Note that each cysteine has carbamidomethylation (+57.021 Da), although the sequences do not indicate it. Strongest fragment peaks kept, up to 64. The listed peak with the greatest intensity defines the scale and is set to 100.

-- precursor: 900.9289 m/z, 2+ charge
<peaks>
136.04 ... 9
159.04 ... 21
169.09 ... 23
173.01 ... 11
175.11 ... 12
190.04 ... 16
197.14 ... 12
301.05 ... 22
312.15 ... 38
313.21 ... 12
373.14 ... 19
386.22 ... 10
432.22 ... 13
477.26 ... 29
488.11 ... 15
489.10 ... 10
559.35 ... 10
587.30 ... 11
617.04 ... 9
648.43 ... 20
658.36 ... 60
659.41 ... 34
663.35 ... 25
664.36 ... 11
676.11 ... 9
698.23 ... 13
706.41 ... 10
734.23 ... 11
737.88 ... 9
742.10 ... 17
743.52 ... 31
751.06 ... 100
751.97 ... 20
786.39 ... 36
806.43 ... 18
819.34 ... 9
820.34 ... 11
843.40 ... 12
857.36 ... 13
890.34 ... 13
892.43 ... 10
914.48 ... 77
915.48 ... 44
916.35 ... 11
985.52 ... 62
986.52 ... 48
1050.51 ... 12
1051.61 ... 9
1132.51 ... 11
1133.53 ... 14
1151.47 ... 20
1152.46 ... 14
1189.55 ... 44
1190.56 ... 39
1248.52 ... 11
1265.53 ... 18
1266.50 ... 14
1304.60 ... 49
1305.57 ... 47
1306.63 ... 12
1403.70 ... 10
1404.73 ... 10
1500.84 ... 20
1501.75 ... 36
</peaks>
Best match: DGQPVDGFAGAQPESAVR
Assignment confidence: 0.99
Chemical formula: C76H117N23O28
Calculated monoisotopic mass: 1799.8438 Da
Mass error: -0.3 ppm
Backbone bonds with an ion: 14 of 17
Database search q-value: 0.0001
Fragment annotation:
751.06 y15²⁺
914.48 y9
985.52 y10
658.36 y6
1304.60 y13
986.52 y10 M+1
1305.57 y13 M+1
1189.55 y12
915.48 y9 M+1
1190.56 y12 M+1
786.39 y7
301.05 b3
1500.84 y15
432.22 y4
857.36 y8
843.40 y17²⁺
175.11 y1
173.01 b2
1132.51 y11
1403.70 y14
1404.73 y14 M+1

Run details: The proteins underwent trypsin digestion. How were the spectra acquired? On Orbitrap Fusion, using HCD. Low-resolution MS/MS; allow 0.5 m/z on fragment masses.